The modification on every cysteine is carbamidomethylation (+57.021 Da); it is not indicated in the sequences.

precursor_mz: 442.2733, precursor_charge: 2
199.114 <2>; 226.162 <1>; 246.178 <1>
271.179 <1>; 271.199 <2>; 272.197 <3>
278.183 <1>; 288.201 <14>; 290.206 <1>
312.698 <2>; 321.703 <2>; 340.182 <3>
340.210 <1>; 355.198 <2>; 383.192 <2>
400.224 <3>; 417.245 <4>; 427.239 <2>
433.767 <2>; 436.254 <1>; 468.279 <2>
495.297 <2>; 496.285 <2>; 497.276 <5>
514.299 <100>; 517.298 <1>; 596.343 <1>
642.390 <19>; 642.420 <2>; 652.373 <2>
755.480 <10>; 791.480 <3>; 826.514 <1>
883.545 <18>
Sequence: GALKPELR
How sure: confident
Calculated mass: 882.5287 Da
Precursor error: +3.8 ppm
Share of listed intensity explained: 77%
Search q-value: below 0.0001
Precursor neutral mass: 882.532 Da
Peak annotations: y2-NH3+ (271.179), y2+ (288.201), y5-H2O++ (312.698), y5++ (321.703), int(KPE) (355.198), y3-NH3+ (400.224), y3+ (417.245), int(LKPE) (468.279), y4-H2O+ (496.285), y4-NH3+ (497.276), y4+ (514.299), b6+ (596.343), y5+ (642.390), y6+ (755.480), y7+ (826.514)

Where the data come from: In terms of species, the sample is from Brucella abortus. Recorded for this sample: material: cell lysate; extract: Strep-tag affinity pull-down of MpcA (MagStrep XT beads). The proteins had been digested by trypsin. The instrument was timsTOF Pro.